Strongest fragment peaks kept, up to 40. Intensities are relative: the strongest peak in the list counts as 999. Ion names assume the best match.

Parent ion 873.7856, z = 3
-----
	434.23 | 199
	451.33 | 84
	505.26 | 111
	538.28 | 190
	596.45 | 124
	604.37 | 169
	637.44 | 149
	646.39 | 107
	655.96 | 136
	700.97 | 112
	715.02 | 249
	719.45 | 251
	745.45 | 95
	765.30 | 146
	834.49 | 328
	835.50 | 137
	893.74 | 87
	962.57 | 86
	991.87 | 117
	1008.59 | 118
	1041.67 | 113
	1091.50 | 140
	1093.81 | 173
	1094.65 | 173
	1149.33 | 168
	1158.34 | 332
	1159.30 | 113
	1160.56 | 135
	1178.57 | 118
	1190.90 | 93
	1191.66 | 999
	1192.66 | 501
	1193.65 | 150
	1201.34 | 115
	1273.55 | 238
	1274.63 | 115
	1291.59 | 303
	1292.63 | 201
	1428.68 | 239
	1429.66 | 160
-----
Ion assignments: [(451.33, "y1"), (538.28, "y2"), (637.44, "y3"), (1094.65, "y7"), (1191.66, "y8"), (893.74, "y13++"), (1008.59, "y15++"), (1093.81, "y17++"), (434.23, "b1"), (505.26, "b2"), (604.37, "b3"), (719.45, "b4"), (834.49, "b5"), (962.57, "b6"), (1091.50, "b7"), (1178.57, "b8"), (1291.59, "b9"), (646.39, "b9++"), (1428.68, "b10"), (715.02, "b10++"), (991.87, "b15++"), (1041.67, "b16++"), (655.96, "y9-H2O++"), (1160.56, "b8-H2O"), (765.30, "y11++ or y4"), (835.50, "b5 iso1"), (1192.66, "y8 iso1"), (1292.63, "b9 iso1"), (1429.66, "b10 iso1")]
Top candidate: [iTRAQ8plex]-EAVDDQESLHPSNQQVSK[iTRAQ8plex] - almost certain
PTMs: an iTRAQ 8-plex tag on the N-terminus and an iTRAQ 8-plex tag on K18; Chemical formula: C96[13C]14H179N31[15N]2O40; Monoisotopic mass: 2618.3397 Da; Precursor mass error: -1.8 ppm; Intensity explained: 78%; Backbone bonds with an ion: 14 of 17; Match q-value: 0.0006; Stretches of unproven order: S12-Q15

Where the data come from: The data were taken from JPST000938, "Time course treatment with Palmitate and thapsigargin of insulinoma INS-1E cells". The sample was taken from Rattus rattus. enzyme=trypsin. Measured on LTQ Orbitrap Velos (CID). Fragment masses are of low resolution, good to about 0.5 m/z.